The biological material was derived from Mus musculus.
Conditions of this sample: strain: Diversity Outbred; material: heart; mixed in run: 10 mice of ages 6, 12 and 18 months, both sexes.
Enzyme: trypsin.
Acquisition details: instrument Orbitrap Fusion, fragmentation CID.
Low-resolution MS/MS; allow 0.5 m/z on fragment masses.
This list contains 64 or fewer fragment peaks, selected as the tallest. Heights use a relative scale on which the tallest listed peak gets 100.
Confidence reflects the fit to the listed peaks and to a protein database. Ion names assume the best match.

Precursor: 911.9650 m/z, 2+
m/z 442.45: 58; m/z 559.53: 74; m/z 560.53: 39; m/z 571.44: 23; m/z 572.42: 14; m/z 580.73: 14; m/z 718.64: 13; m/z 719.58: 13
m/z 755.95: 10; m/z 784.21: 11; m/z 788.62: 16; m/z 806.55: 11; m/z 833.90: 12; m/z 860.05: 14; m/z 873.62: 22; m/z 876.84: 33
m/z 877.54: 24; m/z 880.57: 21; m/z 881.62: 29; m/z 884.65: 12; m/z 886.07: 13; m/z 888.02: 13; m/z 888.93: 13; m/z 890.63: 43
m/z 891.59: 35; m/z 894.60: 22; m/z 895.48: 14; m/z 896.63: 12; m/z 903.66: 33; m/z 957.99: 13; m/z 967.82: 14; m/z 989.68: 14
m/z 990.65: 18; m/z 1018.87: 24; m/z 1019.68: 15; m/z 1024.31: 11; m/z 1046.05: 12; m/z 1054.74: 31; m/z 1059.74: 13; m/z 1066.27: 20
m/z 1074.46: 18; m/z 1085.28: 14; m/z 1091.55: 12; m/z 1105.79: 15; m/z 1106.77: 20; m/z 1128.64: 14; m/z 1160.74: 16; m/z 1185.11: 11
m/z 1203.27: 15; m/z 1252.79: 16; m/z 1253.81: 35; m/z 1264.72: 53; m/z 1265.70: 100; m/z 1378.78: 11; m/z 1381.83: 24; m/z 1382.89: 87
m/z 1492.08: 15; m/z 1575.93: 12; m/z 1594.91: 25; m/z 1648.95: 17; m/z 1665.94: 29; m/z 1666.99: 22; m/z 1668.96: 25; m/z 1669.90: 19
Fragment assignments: 559.53: y5 | 1105.79: y10 | 1252.79: y11 +F | 1381.83: y12 +E | 442.45: b2 +(tmt)-PD | 571.44: b3 +E | 718.64: b4 +F | 989.68: b7 +SAL | 1264.72: b9 +C(cam)D | 1648.95: b13
Candidate peptides:
- (tmt)-PDEFSALC(cam)DLLGTR, confident, 99%
Modifications: a TMT 6/10/11-plex tag on the N-terminus and carbamidomethylation on C8; Formula: C76[13C]4H128N19[15N]O26S; Mass error: +1.1 ppm; Intensity explained: 21%; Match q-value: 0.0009; Source protein: Protein transport protein Sec31A (Sec31a, Q3UPL0); Protein positions: 661-674; Protein's organism: Mus musculus